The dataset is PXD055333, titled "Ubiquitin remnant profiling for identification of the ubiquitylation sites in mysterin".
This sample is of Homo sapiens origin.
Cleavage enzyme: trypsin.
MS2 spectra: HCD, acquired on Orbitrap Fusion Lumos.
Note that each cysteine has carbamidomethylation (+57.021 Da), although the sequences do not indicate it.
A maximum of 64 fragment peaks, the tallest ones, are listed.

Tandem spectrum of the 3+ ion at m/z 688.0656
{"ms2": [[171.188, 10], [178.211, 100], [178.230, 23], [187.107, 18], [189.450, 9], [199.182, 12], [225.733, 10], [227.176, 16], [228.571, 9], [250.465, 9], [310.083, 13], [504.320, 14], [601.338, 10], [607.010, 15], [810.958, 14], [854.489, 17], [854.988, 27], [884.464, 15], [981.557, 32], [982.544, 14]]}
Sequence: LLQSGGAK[GG]VLPGHSVPLFK
Posterior probability: 90%
Modified residues: a diglycine remnant of ubiquitin on K8
Elemental formula: C95H156N26O25
Matched intensity: 34%
Cleavages seen: 5 of 18
Protein: DNA topoisomerase 2-binding protein 1 (TOPBP1, Q92547)
Species: Homo sapiens
Measured neutral mass: 2061.175 Da
Annotated peaks: 504.32: y4, 981.56: y9, 810.96: y15^2, 854.49: y16^2, 227.18: b2, 199.18: a2, 854.99: y16^2 iso1